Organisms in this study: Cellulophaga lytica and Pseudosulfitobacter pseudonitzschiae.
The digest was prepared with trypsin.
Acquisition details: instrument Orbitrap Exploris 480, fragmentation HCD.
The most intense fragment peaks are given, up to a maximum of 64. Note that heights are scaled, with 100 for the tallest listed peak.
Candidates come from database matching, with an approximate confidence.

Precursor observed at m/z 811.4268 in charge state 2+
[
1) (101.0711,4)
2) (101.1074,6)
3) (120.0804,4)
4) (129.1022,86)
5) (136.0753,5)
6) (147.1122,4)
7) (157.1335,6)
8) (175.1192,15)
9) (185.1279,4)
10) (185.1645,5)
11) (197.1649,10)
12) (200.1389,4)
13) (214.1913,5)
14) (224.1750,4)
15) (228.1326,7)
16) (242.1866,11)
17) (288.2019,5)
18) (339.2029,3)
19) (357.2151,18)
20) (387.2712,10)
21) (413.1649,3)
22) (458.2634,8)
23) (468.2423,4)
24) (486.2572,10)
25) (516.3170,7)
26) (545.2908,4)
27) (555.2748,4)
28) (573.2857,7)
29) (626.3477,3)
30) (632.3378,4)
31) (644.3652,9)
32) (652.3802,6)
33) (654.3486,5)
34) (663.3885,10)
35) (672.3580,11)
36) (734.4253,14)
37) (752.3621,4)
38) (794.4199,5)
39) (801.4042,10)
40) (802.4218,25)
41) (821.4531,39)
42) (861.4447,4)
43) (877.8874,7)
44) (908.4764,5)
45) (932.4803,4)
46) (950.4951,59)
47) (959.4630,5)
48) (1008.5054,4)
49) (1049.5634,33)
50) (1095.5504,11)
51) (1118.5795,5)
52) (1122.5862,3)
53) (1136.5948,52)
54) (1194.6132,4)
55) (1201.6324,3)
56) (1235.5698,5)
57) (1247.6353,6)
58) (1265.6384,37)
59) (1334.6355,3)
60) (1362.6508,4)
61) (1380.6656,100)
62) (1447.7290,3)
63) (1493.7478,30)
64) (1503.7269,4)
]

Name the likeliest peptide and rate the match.
KIDESVESAFEVLR (very strong, 99%)

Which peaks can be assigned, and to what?
1380.67 y12, 950.50 y8, 1136.59 y10, 821.45 y7, 1265.64 y11, 1049.56 y9, 1493.75 y13, 802.42 precursor-H2O++, 357.22 b3, 175.12 y1, 734.43 y6, 672.36 b6, 242.19 b2, 663.39 y5, 801.40 b7, 387.27 y3, 486.26 b4, 644.37 a6, 458.26 a4, 516.32 y4, 573.29 b5, 101.11 a1, 1247.64 y11-H2O, 654.35 b6-H2O, 1235.57 b11, 959.46 b9, 214.19 a2, 1118.58 y10-H2O, 288.20 y2, 545.29 a5, 1362.65 y12-H2O, 932.48 y8-H2O, 468.24 b4-H2O, 120.08 immonium F, 224.18 b2-H2O, 555.27 b5-H2O, 1447.73 b13, 1334.64 b12, 339.20 b3-H2O

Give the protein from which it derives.
Multifunctional fusion protein (secD, F0RGC4, Cellulophaga lytica), residues 185 to 198.

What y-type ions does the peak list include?
y1, y2, y3, y4, y5, y6, y7, y8, y9, y10, y11, y12 and y13.

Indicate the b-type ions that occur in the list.
b2, b3, b4, b5, b6, b7, b9, b11, b12 and b13.